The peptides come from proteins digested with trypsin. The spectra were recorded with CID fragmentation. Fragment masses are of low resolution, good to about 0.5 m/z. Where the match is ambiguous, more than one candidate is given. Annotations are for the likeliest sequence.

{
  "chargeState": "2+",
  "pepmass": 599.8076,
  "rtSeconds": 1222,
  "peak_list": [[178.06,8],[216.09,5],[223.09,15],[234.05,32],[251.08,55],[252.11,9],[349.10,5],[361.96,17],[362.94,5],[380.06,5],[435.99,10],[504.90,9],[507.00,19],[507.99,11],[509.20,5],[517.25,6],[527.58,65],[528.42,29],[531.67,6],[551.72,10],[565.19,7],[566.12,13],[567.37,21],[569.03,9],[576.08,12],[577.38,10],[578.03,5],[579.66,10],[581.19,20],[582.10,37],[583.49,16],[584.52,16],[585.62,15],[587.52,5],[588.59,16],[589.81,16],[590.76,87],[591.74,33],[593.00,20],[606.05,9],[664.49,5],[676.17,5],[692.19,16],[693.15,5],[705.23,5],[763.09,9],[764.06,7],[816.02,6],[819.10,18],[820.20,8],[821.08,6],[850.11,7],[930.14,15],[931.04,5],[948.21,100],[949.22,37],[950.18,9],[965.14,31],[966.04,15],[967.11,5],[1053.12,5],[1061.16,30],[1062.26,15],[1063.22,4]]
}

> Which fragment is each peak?
a2+ at 223.09; y2+ at 234.05; b2+ at 251.08; y3+ at 349.10; b3-H2O+ at 361.96; b3-H2O+ iso1 at 362.94; b3+ at 380.06; y4+ at 435.99; y5+ at 507.00; b5-NH3+ at 576.08; p-H2O++ at 590.76; b5+ at 593.00; y6+ at 606.05; b6+ at 692.19; b6+ iso1 at 693.15; y7+ at 705.23; b7+ at 763.09; y8+ at 819.10; y8+ iso1 at 820.20; b8+ at 850.11; y9-H2O+ at 930.14; y9-H2O+ iso1 at 931.04; y9+ at 948.21; y9+ iso1 at 949.22; b9+ at 965.14; b9+ iso1 at 966.04; y10+ at 1061.16; y10+ iso1 at 1062.26

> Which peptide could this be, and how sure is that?
HLENVVASDSK
Certainty: firm